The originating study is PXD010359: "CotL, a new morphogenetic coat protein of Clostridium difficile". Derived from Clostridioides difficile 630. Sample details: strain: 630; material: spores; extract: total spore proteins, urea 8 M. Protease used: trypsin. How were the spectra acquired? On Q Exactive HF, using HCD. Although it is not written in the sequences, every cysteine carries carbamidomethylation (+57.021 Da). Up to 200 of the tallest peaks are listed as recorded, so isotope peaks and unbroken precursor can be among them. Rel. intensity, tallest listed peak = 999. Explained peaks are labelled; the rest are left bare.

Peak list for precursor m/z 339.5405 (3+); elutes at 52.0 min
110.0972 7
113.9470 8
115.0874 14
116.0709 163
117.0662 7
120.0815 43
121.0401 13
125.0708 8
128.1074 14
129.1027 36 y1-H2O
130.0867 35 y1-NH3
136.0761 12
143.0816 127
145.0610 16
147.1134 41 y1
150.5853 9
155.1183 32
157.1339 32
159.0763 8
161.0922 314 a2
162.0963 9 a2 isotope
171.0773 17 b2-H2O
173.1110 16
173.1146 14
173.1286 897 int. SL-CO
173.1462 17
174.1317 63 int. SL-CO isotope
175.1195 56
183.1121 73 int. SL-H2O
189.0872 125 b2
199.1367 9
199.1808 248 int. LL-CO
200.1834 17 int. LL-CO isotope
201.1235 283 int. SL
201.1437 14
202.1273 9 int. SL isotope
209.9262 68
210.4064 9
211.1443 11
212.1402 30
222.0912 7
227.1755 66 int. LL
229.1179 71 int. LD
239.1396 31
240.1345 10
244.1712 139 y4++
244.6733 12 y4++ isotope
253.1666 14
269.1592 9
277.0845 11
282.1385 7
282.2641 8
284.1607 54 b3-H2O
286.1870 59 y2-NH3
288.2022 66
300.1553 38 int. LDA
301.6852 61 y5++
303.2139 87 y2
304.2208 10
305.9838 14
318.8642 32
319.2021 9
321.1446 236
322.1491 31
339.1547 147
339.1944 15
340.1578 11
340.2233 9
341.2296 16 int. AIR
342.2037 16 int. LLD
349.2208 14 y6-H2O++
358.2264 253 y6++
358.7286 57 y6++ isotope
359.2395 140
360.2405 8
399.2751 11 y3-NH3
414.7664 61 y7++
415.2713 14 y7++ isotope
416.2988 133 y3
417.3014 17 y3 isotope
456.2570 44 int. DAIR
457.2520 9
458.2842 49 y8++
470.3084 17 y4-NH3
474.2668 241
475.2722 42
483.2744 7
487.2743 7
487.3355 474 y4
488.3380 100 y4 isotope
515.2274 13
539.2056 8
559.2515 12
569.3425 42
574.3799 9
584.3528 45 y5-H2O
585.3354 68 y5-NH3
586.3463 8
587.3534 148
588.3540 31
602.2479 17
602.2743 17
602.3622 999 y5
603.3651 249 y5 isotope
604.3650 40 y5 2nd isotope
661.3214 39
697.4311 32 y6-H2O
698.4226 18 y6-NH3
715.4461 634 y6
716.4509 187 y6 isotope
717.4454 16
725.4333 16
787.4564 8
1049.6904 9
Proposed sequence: TSLLDAIRK
Match probability: 99%
Share of listed intensity explained: 73% | Bonds covered: 8 of 8 | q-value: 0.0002 | Protein match: Translation initiation factor IF-2 (infB, Q18BH4) | Protein positions: 162-170 | Observed mass: 1015.600 Da | Stretches of unproven order: none